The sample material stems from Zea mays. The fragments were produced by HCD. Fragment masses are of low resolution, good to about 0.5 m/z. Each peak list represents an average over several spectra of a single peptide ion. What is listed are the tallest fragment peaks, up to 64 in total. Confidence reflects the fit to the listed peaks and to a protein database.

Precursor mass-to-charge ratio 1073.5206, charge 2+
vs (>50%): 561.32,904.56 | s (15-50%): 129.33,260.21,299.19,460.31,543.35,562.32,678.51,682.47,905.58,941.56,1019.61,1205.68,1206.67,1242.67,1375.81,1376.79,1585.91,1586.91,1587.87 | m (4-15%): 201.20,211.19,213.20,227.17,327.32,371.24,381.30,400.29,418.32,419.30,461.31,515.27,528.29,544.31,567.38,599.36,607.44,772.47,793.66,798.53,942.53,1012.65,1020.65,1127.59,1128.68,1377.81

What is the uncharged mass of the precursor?
The value is 2145.027 Da, the product of (m/z − 1.00728) and 2.

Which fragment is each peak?
260.21 [y(2)], 299.19 [b(4)], 371.24 [y(3)-H2O], 418.32 [a(5)], 460.31 [y(4)], 543.35 [b(6)-H2O], 561.32 [b(6)], 562.32 [b(6) 13C], 607.44 [y(5)], 678.51 [y(6)], 793.66 [y(15)^2], 904.56 [y(8)], 905.58 [y(8) 13C], 941.56 [b(10)], 942.53 [b(10) 13C], 1012.65 [b(11)], 1019.61 [y(9)], 1020.65 [y(9) 13C], 1127.59 [b(12)], 1128.68 [b(12) 13C], 1205.68 [y(11)], 1206.67 [y(11) 13C], 1242.67 [b(13)], 1375.81 [y(13)], 1376.79 [y(13) 13C], 1585.91 [y(15)], 1586.91 [y(15) 13C]

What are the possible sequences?
PGGSFDPLGLADDPEAFAELK 0.99

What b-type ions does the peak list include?
b4, b6, b10, b11, b12 and b13.

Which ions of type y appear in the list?
y2, y4, y5, y6, y8, y9, y11, y13 and y15.